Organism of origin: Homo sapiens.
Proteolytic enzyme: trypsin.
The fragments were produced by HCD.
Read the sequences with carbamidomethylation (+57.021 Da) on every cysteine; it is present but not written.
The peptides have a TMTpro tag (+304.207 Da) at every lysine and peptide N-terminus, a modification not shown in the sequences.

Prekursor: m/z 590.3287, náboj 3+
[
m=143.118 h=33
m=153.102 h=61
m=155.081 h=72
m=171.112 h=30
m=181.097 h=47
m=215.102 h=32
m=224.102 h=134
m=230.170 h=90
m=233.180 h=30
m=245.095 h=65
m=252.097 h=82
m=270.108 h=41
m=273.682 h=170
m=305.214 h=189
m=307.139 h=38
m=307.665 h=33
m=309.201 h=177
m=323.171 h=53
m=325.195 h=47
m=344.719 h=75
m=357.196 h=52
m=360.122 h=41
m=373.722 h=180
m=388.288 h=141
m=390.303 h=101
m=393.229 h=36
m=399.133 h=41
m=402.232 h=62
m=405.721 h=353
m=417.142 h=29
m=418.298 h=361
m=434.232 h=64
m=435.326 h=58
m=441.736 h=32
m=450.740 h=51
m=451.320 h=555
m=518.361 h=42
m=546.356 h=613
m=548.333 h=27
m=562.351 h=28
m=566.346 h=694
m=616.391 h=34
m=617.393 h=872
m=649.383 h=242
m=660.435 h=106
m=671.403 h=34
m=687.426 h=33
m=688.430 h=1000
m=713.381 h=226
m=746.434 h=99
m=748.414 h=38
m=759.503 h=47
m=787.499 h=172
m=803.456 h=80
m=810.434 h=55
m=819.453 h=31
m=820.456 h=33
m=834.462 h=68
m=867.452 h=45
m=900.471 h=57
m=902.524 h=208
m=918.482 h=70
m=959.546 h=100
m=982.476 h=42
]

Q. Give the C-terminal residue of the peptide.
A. Lysine, i.e. K.

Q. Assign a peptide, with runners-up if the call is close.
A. {"LQAAVDGPM[Oxidation]DK": "confident"}

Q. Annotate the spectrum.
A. 451.320 = y1, 566.346 = y2, 713.381 = y3, 357.196 = y3++, 810.434 = y4, 405.721 = y4++, 867.452 = y5, 434.232 = y5++, 982.476 = y6, 418.298 = b1, 546.356 = b2, 617.393 = b3, 688.430 = b4, 787.499 = b5, 902.524 = b6, 959.546 = b7, 548.333 = y2-H2O, 649.383 = y3-CH4SO, 325.195 = y3-CH4SO++, 746.434 = y4-CH4SO, 373.722 = y4-CH4SO++, 803.456 = y5-CH4SO, 402.232 = y5-CH4SO++, 918.482 = y6-CH4SO, 671.403 = b4-NH3, 390.303 = a1, 518.361 = a2, 660.435 = a4, 759.503 = a5, 143.118 = int. AV-CO, 155.081 = int. GP, 171.112 = int. AV, 215.102 = int. VD, 245.095 = int. PM[Oxidation], 270.108 = int. DGP, 360.122 = int. PM[Oxidation]D, 417.142 = int. DGPM[Oxidation], 305.214 = cleaved tag

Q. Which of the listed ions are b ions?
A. b1, b2, b3, b4, b5, b6 and b7.

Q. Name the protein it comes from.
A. B-cell receptor-associated protein 31 (BCAP31, P51572), residues 233 to 243.

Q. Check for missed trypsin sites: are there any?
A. No, none.